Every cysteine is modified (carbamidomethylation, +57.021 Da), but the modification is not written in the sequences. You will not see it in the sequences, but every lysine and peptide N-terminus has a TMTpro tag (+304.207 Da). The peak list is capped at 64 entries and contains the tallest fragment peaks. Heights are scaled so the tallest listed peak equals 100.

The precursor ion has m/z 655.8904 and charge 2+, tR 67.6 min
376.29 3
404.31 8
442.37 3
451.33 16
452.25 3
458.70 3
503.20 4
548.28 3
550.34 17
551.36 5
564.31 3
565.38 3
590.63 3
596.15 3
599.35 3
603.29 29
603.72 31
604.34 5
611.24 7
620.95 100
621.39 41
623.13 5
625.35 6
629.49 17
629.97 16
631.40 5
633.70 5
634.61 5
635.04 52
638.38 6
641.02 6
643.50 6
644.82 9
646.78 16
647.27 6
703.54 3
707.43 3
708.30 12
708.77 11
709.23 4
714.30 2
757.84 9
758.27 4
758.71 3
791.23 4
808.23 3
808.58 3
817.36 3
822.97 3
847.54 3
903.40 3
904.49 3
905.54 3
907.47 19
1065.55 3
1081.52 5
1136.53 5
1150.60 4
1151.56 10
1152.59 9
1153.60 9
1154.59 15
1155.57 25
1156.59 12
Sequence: VVTVGSFAAR 90%
Chemical formula: C53[13C]7H100N14[15N]2O16; Calculated monoisotopic mass: 1309.7679 Da; Precursor mass error: -1.2 ppm; Explained intensity: 10%; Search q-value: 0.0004; Protein: Oxidoreductase/Short-chain dehydrogenase (KY5_8033c, A0A291QMV2); Location: 151-160; Taxon: Streptomyces formicae; Observed mass: 1309.766 Da
Interpreted peaks: a1 (376.29), b1 (404.31), b2 (503.20), p-H2O 2+ (646.78), b4 (703.54), y7 (707.43), b6 (847.54), y9 (907.47), b8 (1065.55), b9 (1136.53)

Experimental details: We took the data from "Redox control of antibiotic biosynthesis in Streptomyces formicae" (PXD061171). The material is from Streptomyces formicae. Recorded for this sample: material: whole-cell biomass; medium: SFM agar; time: 5 days growth. The digestion used trypsin. Acquisition details: instrument Orbitrap Eclipse, fragmentation CID. Fragment tolerance: 0.5 m/z.